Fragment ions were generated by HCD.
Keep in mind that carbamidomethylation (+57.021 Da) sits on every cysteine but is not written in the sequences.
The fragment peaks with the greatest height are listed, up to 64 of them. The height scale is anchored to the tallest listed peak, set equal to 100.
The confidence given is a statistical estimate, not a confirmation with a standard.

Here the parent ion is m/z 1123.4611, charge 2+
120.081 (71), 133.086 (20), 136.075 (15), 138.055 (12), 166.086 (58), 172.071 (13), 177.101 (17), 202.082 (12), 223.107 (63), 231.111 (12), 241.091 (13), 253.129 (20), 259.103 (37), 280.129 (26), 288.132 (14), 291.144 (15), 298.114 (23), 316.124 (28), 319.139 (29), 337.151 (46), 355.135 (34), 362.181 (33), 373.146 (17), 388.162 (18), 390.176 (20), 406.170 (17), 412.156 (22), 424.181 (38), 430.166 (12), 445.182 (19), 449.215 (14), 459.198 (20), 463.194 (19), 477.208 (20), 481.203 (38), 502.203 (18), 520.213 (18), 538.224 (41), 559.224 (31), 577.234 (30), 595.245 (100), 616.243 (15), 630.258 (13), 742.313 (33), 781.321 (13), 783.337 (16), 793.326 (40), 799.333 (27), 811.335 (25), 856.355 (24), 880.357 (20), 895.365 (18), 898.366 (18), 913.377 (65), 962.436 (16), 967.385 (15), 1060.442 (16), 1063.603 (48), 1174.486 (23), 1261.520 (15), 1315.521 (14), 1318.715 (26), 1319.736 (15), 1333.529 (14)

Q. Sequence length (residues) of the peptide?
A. 28 residues long.

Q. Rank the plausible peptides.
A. GFGGASGGGYSSSGGFGGGFGGGSGGGF
Reliability: very strong, 99%

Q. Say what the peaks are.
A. 120.081 imm. F | 136.075 imm. Y | 166.086 y1 | 172.071 internal GGG | 177.101 a2 | 202.082 internal SGG | 223.107 y2 | 259.103 internal SGGG | 280.129 y3 | 291.144 a4 | 319.139 b4 | 337.151 y4 | 362.181 a5 | 390.176 b5 | 406.170 y5-18 | 424.181 y5 | 449.215 a6 | 459.198 b6-18 | 463.194 y6-18 | 477.208 b6 | 481.203 y6 | 520.213 y7-18 | 538.224 y7 | 577.234 y8-18 | 595.245 y8 | 630.258 b9-18 | 742.313 y9 | 781.321 y10-18 | 783.337 a10 | 793.326 b10-18 | 799.333 y10 | 811.335 b10 | 856.355 y11 | 880.357 b11-18 | 895.365 y12-18 | 898.366 b11 | 913.377 y12 | 967.385 b12-18 | 1060.442 y13 | 1174.486 y15 | 1261.520 y16 | 1315.521 b16-18 | 1333.529 b16

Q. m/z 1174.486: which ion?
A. The peak at m/z 1174.486 is the ion y15, which here means the last 15 residues (GGFGGGFGGGSGGGF), charge 1+.

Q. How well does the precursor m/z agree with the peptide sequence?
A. The calculated m/z is 1123.4621, so the error is -0.9 ppm.